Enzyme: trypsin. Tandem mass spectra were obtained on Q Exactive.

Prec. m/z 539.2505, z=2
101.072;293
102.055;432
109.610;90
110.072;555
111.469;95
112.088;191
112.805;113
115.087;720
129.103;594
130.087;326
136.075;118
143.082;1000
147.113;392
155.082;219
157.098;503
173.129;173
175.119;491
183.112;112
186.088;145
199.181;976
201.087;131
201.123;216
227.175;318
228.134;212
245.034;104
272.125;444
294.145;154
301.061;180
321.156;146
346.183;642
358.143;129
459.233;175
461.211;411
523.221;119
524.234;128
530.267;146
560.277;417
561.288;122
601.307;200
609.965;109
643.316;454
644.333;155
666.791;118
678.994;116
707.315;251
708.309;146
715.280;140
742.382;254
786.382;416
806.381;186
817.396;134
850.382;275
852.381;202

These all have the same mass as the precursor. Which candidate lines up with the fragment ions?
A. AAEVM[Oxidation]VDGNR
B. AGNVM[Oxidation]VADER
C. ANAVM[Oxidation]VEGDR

Answer A: AAEVM[Oxidation]VDGNR. In terms of matched b and y ions, the counts are 8 for A, 1 for B and 2 for C.

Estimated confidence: firm
Fragment annotation:
b2: 143.082
a2: 115.087
y3: 346.183
y1: 175.119
y6-CH4SO: 643.316
b3: 272.125
imm. E: 102.055
y5: 560.277
y4: 461.211
y7-CH4SO: 742.382
y6: 707.315
imm. R-NH3: 112.088
y7: 806.381